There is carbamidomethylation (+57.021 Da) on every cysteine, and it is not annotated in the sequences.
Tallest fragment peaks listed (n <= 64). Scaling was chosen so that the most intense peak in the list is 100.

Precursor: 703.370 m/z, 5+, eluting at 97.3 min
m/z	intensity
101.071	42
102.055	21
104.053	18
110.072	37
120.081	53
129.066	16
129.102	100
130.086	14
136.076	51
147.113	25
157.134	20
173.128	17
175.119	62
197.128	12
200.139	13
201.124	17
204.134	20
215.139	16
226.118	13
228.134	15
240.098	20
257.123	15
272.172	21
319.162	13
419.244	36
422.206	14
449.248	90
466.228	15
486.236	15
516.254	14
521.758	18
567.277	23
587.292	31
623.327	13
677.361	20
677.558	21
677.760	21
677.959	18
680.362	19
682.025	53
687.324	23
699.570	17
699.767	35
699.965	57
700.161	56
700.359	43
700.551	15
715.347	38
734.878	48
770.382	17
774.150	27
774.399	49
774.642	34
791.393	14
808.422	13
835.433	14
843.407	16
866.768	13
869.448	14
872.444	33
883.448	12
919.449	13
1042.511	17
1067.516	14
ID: ELRRQVDQLTNDKARVEVERDNLAEDIMR as its M+1 isotope [60%]
Precursor neutral mass: 3511.814 Da (M+1 peak)
Assigned peaks:
immonium Q: 101.071
a1: 102.055
immonium M: 104.053
y1: 175.119
a2: 215.139
y3: 419.244
b7²⁺: 449.248
y4-H2O: 516.254
b11²⁺: 677.361
y17³⁺: 682.025
p-H2O⁵⁺: 699.570
p-NH3⁵⁺: 699.767
p-NH3⁵⁺+i: 699.965
p-NH3⁵⁺+2i: 700.161
p-NH3⁵⁺+3i: 700.359
b12²⁺: 734.878
y22³⁺: 872.444

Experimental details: The sample was obtained from Homo sapiens. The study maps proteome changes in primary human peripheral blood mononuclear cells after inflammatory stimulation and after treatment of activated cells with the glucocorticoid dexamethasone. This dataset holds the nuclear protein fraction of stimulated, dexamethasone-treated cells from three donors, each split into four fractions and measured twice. Sample details: material: peripheral blood mononuclear cells; treatment: inflammatory stimulation plus dexamethasone; extract: nuclear proteins; method: Q Exactive LC-MS/MS. Proteins were proteolysed with trypsin. Precursors were fragmented using HCD.